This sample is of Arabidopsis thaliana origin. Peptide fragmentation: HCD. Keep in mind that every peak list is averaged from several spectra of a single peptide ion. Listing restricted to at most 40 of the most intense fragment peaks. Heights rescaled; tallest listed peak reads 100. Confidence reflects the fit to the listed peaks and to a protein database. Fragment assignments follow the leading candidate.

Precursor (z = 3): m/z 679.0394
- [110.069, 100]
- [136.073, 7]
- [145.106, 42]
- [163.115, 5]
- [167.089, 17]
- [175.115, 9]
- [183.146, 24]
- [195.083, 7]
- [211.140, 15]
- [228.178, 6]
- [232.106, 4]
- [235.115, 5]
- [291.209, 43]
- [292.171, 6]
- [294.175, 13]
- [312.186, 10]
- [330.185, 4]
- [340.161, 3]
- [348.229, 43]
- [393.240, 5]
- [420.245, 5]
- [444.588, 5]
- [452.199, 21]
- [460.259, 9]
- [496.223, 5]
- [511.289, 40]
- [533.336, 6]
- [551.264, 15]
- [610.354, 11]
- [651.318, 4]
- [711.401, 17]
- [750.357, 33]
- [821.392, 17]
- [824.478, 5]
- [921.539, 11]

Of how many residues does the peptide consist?
It contains 16 residues.

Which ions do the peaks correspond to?
y1 +K[+144.1021] 291.209, y2 +G 348.229, y3 +Y 511.289, y4 +V 610.354, y5 +T 711.401, y6 +L 824.478, y7 +P 921.539, b1 +[+144.1021]-F 292.171, b2 +C[+57.0215] 452.199, b3 +V 551.264, b5 +QA 750.357, b6 +A 821.392, int. GH-CO 167.089, int. PL-CO 183.146, int. GH 195.083, int. PL 211.140, int. HP 235.115, int. PLT-H2O 294.175, int. PLT 312.186, imm(H) 110.069, imm(Y) 136.073, cleaved tag 145.106

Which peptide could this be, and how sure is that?
[+144.1021]-FC[+57.0215]VQAAVGHPLTVYGK[+144.1021] - 99%

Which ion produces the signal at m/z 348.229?
It is y2 at m/z 348.229: the last 2 residues (GK), charge 1+.

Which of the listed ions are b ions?
b1, b2, b3, b5 and b6.

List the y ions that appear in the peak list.
y1, y2, y3, y4, y5, y6 and y7.

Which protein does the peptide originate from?
UDP-sulfoquinovose synthase, chloroplastic (SQD1, O48917), residues 326 to 341.